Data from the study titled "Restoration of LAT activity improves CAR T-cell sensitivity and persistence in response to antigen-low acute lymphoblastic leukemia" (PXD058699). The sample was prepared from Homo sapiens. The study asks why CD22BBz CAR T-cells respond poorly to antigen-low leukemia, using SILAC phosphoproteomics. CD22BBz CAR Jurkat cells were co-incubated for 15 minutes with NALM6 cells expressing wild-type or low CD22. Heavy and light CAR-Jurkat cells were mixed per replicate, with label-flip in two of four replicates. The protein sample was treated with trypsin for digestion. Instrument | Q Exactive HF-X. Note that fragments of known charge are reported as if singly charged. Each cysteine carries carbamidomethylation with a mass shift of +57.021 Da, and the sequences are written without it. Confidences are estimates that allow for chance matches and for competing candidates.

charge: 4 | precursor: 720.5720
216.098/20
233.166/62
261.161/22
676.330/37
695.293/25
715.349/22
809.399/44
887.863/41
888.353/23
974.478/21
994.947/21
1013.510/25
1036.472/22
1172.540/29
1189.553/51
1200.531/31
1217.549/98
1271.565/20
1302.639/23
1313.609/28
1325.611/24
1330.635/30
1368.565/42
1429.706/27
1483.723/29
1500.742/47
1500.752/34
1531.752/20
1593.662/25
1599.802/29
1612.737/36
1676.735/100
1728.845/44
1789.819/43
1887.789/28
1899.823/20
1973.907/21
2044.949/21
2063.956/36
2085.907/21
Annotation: 233.166 [a2], 261.161 [b2], 676.330 [y5], 887.863 [y13++], 974.478 [b10-H2O], 1036.472 [y8-H3PO4], 1368.565 [y10], 1676.735 [y13-H3PO4], 1789.819 [y14-H3PO4], 1887.789 [y14], 2044.949 [y17-H3PO4], 2085.907 [y16]
Leading candidate: IFQGSFGGPTLYENPHYQS[Phospho]PNM[Oxidation]HR[Label:13C(6)]
Estimated confidence: 85%
PTMs: phosphorylation on S19, oxidation on M22 and a heavy SILAC label on R24 | Elemental formula: C119[13C]6H178N35O40PS | Precursor mass error: -1.4 ppm | Backbone bonds with an ion: 6 of 23 | Source protein: Ribosome biogenesis protein BRX1 homolog (BRIX1, Q8TDN6) | Location: 243-266 | Organism: Homo sapiens